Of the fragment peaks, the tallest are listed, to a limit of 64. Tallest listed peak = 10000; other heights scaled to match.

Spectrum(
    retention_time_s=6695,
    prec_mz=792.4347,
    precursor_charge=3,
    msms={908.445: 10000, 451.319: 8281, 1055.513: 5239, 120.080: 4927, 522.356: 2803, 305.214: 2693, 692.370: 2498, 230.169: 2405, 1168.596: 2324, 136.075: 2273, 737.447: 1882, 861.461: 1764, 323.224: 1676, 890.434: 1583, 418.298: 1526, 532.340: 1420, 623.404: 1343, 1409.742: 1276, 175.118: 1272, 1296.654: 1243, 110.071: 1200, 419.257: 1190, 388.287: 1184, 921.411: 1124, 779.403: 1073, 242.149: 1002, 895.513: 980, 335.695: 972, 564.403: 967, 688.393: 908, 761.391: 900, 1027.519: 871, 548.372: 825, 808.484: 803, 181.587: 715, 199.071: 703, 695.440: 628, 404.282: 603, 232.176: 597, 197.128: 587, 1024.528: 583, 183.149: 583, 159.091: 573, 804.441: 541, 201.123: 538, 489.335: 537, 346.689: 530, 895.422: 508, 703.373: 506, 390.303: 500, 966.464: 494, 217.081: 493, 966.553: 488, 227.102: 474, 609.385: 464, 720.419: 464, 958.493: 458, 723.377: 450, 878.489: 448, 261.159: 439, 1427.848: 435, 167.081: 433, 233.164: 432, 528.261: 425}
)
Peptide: [TMTpro]-NLC[Carbamidomethyl]SEFLQLASANTAK[TMTpro]
Probability correct: 0.99
Runners-up: n/a
Modifications: a TMTpro tag on the N-terminus, carbamidomethylation on C3 and a TMTpro tag on K16
Theoretical neutral mass: 2374.2812 Da
Matched intensity: 66%
Cleavages seen: 15 of 15
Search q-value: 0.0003
Protein: STAM-binding protein (Stambp, Q9CQ26)
Location: 262-277
Observed mass: 2374.282 Da
Peak labels: y1 = 451.319, y2 = 522.356, y3 = 623.404, y4 = 737.447, y5 = 808.484, y6 = 895.513, y7 = 966.553, b1 = 419.257, b2 = 532.340, b3 = 692.370, b4 = 779.403, b5 = 908.445, b6 = 1055.513, b7 = 1168.596, b8 = 1296.654, b9 = 1409.742, y4-NH3 = 720.419, y6-NH3 = 878.489, b4-H2O = 761.391, b5-H2O = 890.434, a6 = 1027.519, int SE-H2O = 199.071, int SE = 217.081, int FL-CO = 233.164, int LQ = 242.149, int FL = 261.159, imm. F = 120.080, intact tag = 305.214

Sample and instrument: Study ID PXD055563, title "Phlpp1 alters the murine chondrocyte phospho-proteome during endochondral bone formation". In terms of species, the sample is from Mus musculus. Sample details: material: chondrocytes; extract: total protein (unenriched); fraction: 02. enzyme=trypsin. Data acquired on Orbitrap Fusion Lumos.